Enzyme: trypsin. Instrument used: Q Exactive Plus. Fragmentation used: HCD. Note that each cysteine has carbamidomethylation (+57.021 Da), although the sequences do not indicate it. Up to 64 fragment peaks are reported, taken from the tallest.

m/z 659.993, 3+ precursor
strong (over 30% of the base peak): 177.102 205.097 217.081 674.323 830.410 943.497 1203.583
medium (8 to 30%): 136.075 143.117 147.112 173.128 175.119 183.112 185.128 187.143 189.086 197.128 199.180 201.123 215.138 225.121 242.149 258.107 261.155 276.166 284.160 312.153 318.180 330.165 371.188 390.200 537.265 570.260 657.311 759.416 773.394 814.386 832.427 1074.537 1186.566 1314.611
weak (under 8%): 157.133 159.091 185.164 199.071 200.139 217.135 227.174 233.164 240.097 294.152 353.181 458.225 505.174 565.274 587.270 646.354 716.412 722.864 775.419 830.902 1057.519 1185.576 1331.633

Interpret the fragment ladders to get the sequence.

With m/z 659.993 and charge 3+, the precursor has a neutral mass of 1976.957 Da.

Reading the y ions from the C-terminus, with water plus a proton (19.018) as the start:
y1 147.112: +128.094 = K
y2 261.155: +114.043 = N
y3 390.200: +129.045 = E
y4 537.265: +147.065 = F
y5 674.323: +137.058 = H
y6 773.394: +99.071 = V
y7 830.410: +57.016 = G
y8 943.497: +113.087 = L/I
y9 1074.537: +131.040 = M
y10 1203.583: +129.046 = E
y11 1331.633: +128.050 = Q
From the final y ion to the whole peptide (MH+): 646.33 = a gap (residues unknown)

Reading the b ions from the N-terminus, with a proton (1.007) as the start:
b2 205.097: +204.090 = a gap that may be F + G (this step gives no order)
b3 318.180: +113.083 = L/I

b 318.180 plus y 1331.633 differs from the neutral mass plus two protons by 329.16 = a gap (residues unknown)

Partial sequence: {204.090}L{329.16}QEMLGVHFENK. Each L may be isoleucine.

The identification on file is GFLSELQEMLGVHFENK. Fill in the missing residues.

204.090 = GF (calculated 204.090)
329.16 = SEL (calculated 329.159)
The whole peptide comes to 1976.967 Da, against 1976.957 measured.

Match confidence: 0.90
Fragment ions:
  177.102 a2
  830.410 y7
  205.097 b2
  674.323 y5
  217.081 internal SE
  943.497 y8
  1203.583 y10
  1074.537 y9
  537.265 y4
  201.123 internal LS
  242.149 internal LQ
  261.155 y2
  330.165 internal LSE
  147.112 y1
  312.153 internal LSE-H2O
  173.128 internal LS-CO
  258.107 internal QE
  183.112 internal LS-H2O
  1314.611 y11-NH3
  773.394 y6
  189.086 internal SE-CO
  318.180 b3
  390.200 y3
  199.071 internal SE-H2O
  1185.576 y10-H2O
  722.864 y12 2+
  1331.633 y11
  240.097 internal QE-H2O
  1057.519 y9-NH3
  458.225 internal SELQ
  294.152 internal GVH
  830.902 y14 2+